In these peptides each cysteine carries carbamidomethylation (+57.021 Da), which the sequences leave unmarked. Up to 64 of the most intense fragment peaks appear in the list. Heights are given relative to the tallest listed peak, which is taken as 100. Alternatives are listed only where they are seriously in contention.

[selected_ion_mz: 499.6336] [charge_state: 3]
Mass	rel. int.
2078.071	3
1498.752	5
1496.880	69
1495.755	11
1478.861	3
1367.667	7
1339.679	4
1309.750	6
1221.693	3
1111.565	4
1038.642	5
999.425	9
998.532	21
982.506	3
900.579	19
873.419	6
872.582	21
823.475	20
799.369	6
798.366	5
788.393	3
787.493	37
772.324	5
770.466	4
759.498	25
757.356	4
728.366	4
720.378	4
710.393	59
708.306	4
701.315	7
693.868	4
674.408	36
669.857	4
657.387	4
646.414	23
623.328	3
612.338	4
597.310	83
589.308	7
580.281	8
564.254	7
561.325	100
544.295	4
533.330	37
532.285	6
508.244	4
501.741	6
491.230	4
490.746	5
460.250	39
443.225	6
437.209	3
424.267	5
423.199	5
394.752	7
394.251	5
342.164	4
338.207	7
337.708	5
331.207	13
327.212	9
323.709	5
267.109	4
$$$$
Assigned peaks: y3 (331.207), y4 (460.250), y5 (597.310), y6 (710.393), y7 (823.475), b3 (327.212), b4 (424.267), b5 (561.325), b6 (674.408), b6++ (337.708), b7 (787.493), b7++ (394.251), b8 (900.579), y4-NH3 (443.225), y5-NH3 (580.281), y11-NH3 (1309.750), b5-NH3 (544.295), b6-NH3 (657.387), b7-NH3 (770.466), a5 (533.330), a6 (646.414), a7 (759.498), a8 (872.582), prec (1496.880), internal-HE (267.109), internal-HEGV (423.199)
Top candidate: GLRPHLLIHEGVR (very high, 99%)
Modified residues: none | Molecular formula: C67H113N23O16 | Precursor error: +3.6 ppm | Bonds covered: 8 of 12 | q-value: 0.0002 | Organism: Mus musculus | Neutral mass: 1495.879 Da | Residues whose order the peaks leave open: G1-R3, G11-R13

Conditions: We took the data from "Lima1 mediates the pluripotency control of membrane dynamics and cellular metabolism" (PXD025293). Biological source: Mus musculus. Experimental condition: treatment: proximity-dependent biotinylation of Lima1 interactors; extract: anti-biotin antibody enrichment of biotinylated peptides. Proteins were proteolysed with trypsin. MS instrument: timsTOF Pro. Charge deconvolution was applied to those fragments whose charge was readable.